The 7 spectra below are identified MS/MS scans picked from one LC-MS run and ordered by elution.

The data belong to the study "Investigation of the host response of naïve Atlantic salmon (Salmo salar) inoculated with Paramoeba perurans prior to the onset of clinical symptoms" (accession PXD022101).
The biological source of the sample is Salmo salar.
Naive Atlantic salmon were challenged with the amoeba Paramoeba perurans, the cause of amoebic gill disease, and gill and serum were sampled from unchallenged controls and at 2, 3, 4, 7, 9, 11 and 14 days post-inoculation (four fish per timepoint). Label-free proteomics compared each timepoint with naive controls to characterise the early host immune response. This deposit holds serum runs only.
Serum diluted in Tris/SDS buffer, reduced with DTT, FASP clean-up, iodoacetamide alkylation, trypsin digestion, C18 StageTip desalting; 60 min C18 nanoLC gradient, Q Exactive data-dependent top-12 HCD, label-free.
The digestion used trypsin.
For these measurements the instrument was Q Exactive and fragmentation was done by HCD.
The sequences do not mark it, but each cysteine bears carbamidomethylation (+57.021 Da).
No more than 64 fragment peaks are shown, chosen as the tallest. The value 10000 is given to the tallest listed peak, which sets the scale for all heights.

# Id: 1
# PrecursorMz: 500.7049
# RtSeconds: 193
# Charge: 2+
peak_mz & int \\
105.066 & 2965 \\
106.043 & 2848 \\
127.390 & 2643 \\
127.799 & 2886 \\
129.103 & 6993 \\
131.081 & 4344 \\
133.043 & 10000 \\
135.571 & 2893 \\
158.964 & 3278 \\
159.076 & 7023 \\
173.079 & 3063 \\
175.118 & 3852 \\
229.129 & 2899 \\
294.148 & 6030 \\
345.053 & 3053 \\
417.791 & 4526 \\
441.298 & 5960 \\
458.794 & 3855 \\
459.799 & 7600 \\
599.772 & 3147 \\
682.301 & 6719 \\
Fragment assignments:
| m/z | ion |
|---|---|
| 294.148 | y2 |
| 682.301 | y6 |
| 159.076 | b2 |
| 129.103 | y1-H2O |
| 131.081 | a2 |
| 133.043 | Imm-C(cam) |
Suggested sequence: ASCSSVDM[Oxidation]K
ID confidence: 90%
Alternative assignments: none
Modified residues: oxidation on M8
Bond coverage: 3 of 8
Protein's organism: Salmo salar

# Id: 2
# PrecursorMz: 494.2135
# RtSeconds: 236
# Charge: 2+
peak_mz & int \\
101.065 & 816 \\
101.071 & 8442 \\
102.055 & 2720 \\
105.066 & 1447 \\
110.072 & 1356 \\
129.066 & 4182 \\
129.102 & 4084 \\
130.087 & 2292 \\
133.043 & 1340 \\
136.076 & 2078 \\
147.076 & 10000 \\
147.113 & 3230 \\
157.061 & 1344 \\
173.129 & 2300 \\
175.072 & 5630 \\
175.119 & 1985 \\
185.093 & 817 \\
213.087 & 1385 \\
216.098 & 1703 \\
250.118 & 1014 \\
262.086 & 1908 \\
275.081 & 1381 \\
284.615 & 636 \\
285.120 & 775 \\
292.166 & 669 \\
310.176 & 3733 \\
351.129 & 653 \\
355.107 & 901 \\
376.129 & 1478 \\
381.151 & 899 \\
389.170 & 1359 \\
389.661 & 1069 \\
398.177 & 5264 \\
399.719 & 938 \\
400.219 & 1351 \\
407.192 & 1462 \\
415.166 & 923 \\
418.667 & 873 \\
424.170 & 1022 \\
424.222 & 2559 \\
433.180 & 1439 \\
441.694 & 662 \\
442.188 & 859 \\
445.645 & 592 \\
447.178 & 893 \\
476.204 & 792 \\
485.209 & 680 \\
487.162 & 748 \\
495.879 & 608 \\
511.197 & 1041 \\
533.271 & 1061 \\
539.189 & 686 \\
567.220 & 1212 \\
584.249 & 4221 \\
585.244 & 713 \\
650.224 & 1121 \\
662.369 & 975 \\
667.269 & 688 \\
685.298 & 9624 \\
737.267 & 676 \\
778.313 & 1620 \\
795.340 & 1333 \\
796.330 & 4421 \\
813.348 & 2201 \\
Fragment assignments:
| m/z | ion |
|---|---|
| 147.113 | y1 |
| 310.176 | y2 |
| 424.222 | y3 |
| 584.249 | y4 |
| 685.298 | y5 |
| 175.072 | b2 |
| 129.102 | y1-H2O |
| 130.087 | y1-NH3 |
| 292.166 | y2-H2O |
| 407.192 | y3-NH3 |
| 567.220 | y4-NH3 |
| 795.340 | y6-H2O |
| 796.330 | y6-NH3 |
| 398.177 | y6-H2O 2+ |
| 441.694 | y7-H2O 2+ |
| 442.188 | y7-NH3 2+ |
| 157.061 | b2-H2O |
| 285.120 | b3-H2O |
| 147.076 | a2 |
| 485.209 | p-H2O 2+ |
| 216.098 | int. SQ |
| 262.086 | int. TC |
| 275.081 | int. CN |
| 376.129 | int. TCN |
| 539.189 | int. TCNY |
| 101.071 | Imm-Q |
| 133.043 | Imm-C(cam) |
| 136.076 | Imm-Y |
Suggested sequence: SSQTCNYK
ID confidence: 99%
Alternative assignments: none
Modified residues: only the fixed ones
Bond coverage: 6 of 7

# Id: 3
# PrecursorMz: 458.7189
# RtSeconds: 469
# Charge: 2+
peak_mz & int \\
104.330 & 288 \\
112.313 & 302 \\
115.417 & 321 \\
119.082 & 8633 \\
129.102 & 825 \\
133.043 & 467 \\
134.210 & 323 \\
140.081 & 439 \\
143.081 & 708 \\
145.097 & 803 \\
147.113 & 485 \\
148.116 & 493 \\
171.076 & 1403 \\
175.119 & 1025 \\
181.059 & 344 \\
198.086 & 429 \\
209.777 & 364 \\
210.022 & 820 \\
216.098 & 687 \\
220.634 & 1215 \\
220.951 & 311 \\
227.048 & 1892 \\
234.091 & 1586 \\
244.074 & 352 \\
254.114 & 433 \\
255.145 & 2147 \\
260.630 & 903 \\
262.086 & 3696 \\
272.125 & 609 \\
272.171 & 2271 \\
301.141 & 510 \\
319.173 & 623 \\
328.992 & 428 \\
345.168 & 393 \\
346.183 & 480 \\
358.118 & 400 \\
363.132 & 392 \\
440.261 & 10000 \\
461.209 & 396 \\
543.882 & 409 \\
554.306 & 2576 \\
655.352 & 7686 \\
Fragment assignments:
| m/z | ion |
|---|---|
| 175.119 | y1 |
| 272.171 | y2 |
| 440.261 | y4 |
| 220.634 | y4 2+ |
| 554.306 | y5 |
| 655.352 | y6 |
| 262.086 | b2 |
| 363.132 | b3 |
| 255.145 | y2-NH3 |
| 319.173 | y6-H2O 2+ |
| 244.074 | b2-H2O |
| 234.091 | a2 |
| 198.086 | int. TN-H2O |
| 216.098 | int. TN |
| 133.043 | Imm-C(cam) |
Suggested sequence: TCTNPAPR
ID confidence: 99%
Alternative assignments: none
Modified residues: only the fixed ones
Bond coverage: 5 of 7
Protein's organism: Salmo salar

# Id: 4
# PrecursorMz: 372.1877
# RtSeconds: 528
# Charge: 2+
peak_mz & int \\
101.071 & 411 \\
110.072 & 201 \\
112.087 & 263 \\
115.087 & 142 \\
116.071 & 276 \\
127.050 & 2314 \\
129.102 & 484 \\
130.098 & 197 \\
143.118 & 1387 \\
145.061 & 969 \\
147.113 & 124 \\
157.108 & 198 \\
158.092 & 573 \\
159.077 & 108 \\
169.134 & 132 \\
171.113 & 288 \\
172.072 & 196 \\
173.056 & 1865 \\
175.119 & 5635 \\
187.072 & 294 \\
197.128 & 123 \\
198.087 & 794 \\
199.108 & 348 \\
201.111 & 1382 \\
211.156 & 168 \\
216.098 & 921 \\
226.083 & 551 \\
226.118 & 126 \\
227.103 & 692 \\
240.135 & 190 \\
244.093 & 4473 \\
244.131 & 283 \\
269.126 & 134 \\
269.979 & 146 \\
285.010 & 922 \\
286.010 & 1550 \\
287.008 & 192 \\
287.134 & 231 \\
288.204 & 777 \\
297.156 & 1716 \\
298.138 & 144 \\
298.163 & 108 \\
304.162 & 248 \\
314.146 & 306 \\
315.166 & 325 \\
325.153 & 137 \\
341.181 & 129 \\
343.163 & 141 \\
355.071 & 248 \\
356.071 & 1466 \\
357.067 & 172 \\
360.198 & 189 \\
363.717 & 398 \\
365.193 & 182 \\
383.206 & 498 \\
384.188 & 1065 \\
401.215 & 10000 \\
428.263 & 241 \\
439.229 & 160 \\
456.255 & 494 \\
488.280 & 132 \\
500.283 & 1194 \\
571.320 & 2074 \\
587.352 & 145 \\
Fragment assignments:
| m/z | ion |
|---|---|
| 175.119 | y1 |
| 304.162 | y2 |
| 401.215 | y3 |
| 500.283 | y4 |
| 571.320 | y5 |
| 173.056 | b2 |
| 244.093 | b3 |
| 343.163 | b4 |
| 157.108 | y1-H2O |
| 158.092 | y1-NH3 |
| 287.134 | y2-NH3 |
| 383.206 | y3-H2O |
| 384.188 | y3-NH3 |
| 226.083 | b3-H2O |
| 325.153 | b4-H2O |
| 145.061 | a2 |
| 216.098 | a3 |
| 315.166 | a4 |
| 143.118 | int. AV-CO |
| 159.077 | int. DA-CO |
| 169.134 | int. VP-CO |
| 171.113 | int. AV |
| 187.072 | int. DA |
| 197.128 | int. VP |
| 199.108 | int. PE-CO |
| 227.103 | int. PE |
| 112.087 | Imm-R-NH3 |
Suggested sequence: GDAVPER
ID confidence: 99%
Alternative assignments: none
Modified residues: none
Bond coverage: 5 of 6

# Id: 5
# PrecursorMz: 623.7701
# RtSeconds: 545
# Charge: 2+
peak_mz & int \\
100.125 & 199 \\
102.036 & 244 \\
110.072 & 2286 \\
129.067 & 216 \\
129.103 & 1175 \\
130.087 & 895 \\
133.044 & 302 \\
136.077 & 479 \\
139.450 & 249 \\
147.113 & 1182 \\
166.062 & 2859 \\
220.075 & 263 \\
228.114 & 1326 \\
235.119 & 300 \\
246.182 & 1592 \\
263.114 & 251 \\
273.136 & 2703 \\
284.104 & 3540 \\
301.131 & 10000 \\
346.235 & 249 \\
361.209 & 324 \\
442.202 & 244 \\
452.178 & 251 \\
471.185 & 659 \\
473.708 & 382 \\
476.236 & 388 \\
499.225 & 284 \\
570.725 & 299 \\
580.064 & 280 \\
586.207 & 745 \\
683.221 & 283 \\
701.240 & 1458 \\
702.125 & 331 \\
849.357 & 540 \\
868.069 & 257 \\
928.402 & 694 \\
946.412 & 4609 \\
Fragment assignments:
| m/z | ion |
|---|---|
| 147.113 | y1 |
| 246.182 | y2 |
| 361.209 | y3 |
| 476.236 | y4 |
| 849.357 | y8 |
| 946.412 | y9 |
| 473.708 | y9 2+ |
| 301.131 | b2 |
| 129.103 | y1-H2O |
| 130.087 | y1-NH3 |
| 928.402 | y9-H2O |
| 273.136 | a2 |
| 235.119 | int. HP |
| 471.185 | int. PGSND |
| 110.072 | Imm-H |
| 136.077 | Imm-Y |
Suggested sequence: YHPGSNDDDVK
ID confidence: 99%
Alternative assignments: none
Modified residues: none
Bond coverage: 6 of 10
Protein's organism: Salmo salar

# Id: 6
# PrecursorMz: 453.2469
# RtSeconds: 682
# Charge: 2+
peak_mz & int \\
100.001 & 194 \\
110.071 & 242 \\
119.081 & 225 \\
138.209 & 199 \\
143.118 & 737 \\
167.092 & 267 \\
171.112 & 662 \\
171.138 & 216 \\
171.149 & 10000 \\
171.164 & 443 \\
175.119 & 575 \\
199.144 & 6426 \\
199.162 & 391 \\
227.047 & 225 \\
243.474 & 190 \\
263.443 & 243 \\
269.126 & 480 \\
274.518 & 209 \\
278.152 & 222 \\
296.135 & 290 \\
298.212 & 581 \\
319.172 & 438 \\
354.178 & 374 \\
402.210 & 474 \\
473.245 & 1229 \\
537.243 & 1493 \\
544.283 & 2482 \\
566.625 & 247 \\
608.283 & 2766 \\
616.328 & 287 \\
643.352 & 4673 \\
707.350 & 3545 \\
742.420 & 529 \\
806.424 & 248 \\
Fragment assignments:
| m/z | ion |
|---|---|
| 175.119 | y1 |
| 319.172 | y3 |
| 537.243 | y5 |
| 269.126 | y5 2+ |
| 608.283 | y6 |
| 707.350 | y7 |
| 354.178 | y7 2+ |
| 806.424 | y8 |
| 199.144 | b2 |
| 298.212 | b3 |
| 402.210 | y4-CH4SO |
| 473.245 | y5-CH4SO |
| 544.283 | y6-CH4SO |
| 296.135 | y6-NH3 2+ |
| 643.352 | y7-CH4SO |
| 742.420 | y8-CH4SO |
| 171.149 | a2 |
| 143.118 | int. VA-CO |
| 171.112 | int. VA |
Suggested sequence: VVVAAM[Oxidation]GSR
ID confidence: 99%
Alternative assignments: none
Modified residues: oxidation on M6
Bond coverage: 6 of 8

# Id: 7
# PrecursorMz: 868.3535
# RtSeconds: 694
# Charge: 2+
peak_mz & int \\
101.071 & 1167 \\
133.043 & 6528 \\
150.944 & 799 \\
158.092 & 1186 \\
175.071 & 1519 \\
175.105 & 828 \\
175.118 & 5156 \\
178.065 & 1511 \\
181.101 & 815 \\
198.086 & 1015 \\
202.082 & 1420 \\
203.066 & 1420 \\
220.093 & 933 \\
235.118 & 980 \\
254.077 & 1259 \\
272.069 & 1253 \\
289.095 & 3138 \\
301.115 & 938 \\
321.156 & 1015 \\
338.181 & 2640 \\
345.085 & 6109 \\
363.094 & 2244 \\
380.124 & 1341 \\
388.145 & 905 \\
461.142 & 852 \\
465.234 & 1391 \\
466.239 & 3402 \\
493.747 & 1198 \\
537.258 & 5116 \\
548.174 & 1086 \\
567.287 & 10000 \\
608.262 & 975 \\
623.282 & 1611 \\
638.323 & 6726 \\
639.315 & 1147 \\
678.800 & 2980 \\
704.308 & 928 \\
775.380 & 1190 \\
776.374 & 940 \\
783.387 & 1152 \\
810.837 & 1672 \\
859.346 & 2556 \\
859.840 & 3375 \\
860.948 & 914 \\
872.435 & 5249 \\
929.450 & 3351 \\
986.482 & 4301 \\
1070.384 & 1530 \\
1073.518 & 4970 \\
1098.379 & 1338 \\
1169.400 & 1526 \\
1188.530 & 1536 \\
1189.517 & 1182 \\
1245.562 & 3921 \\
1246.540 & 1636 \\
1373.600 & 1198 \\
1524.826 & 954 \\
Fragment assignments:
| m/z | ion |
|---|---|
| 175.118 | y1 |
| 338.181 | y2 |
| 466.239 | y3 |
| 567.287 | y4 |
| 638.323 | y5 |
| 775.380 | y6 |
| 872.435 | y7 |
| 929.450 | y8 |
| 465.234 | y8 2+ |
| 986.482 | y9 |
| 493.747 | y9 2+ |
| 1073.518 | y10 |
| 537.258 | y10 2+ |
| 1188.530 | y11 |
| 1245.562 | y12 |
| 623.282 | y12 2+ |
| 1373.600 | y13 |
| 810.837 | y15 2+ |
| 203.066 | b2 |
| 363.094 | b3 |
| 548.174 | b5 |
| 1098.379 | b11 |
| 158.092 | y1-NH3 |
| 321.156 | y2-NH3 |
| 678.800 | y13-NH3 2+ |
| 345.085 | b3-H2O |
| 175.071 | a2 |
| 859.346 | p-H2O 2+ |
| 859.840 | p-NH3 2+ |
| 202.082 | int. SGG |
| 235.118 | int. PH |
| 289.095 | int. CQ |
| 301.115 | int. QGD |
| 388.145 | int. QGDS |
| 461.142 | int. CQGD |
| 101.071 | Imm-Q |
| 133.043 | Imm-C(cam) |
Suggested sequence: DSCQGDSGGPHATQYR
ID confidence: 99%
Alternative assignments: none
Modified residues: only the fixed ones
Bond coverage: 15 of 15
Protein's organism: Salmo salar